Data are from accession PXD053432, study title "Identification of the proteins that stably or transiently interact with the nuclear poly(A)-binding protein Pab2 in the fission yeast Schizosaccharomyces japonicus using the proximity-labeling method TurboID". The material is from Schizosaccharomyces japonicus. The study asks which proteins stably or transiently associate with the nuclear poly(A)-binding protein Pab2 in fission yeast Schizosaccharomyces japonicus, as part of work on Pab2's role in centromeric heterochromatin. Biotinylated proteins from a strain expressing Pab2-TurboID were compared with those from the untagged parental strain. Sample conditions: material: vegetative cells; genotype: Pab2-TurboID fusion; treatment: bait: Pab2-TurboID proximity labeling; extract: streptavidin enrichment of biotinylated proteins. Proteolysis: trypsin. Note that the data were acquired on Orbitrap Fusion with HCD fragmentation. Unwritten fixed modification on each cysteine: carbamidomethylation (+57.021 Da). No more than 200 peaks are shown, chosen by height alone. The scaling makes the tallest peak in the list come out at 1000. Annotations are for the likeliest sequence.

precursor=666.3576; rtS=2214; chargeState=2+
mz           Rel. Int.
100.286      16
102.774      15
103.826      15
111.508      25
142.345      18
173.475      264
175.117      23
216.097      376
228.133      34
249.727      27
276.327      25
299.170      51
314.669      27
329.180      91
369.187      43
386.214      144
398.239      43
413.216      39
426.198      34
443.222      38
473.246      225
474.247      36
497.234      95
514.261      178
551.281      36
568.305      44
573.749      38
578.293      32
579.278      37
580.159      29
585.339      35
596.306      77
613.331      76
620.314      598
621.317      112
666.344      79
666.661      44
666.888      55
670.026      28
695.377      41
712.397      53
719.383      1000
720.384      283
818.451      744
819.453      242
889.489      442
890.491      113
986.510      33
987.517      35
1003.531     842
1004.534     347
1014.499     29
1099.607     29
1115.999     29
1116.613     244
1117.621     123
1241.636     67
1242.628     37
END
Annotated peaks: 719.383 = y6, 1003.531 = y9, 818.451 = y7, 620.314 = y5, 889.489 = y8, 216.097 = b2, 1004.534 = y9 iso1, 720.384 = y6 iso1, 1116.613 = y10, 819.453 = y7 iso1, 473.246 = y4, 514.261 = b5, 386.214 = y3, 1117.621 = y10 iso1, 890.491 = y8 iso1, 621.317 = y5 iso1, 497.234 = b5-NH3, 329.180 = b3, 596.306 = b6-NH3, 613.331 = b6, 712.397 = b7, 299.170 = int. INA, 398.239 = int. INAV, 369.187 = y3-NH3, 695.377 = b7-NH3, 413.216 = int. NINA, 443.222 = b4, 474.247 = y4 iso1, 987.517 = y9-NH3 iso1, 228.133 = int. NI, 426.198 = b4-NH3, 986.510 = y9-NH3, 175.117 = y1
Rank 1: TNINAVVFSPNR, secure
Formula: C58H94N18O18; Calculated monoisotopic mass: 1330.6993 Da; Intensity explained: 86%; Protein: RACK1 Cpc2 (cpc2, B6K8C2); Species: Schizosaccharomyces japonicus; Precursor neutral mass: 1330.701 Da; Residues whose order the peaks leave open: T1-N2, P10-N11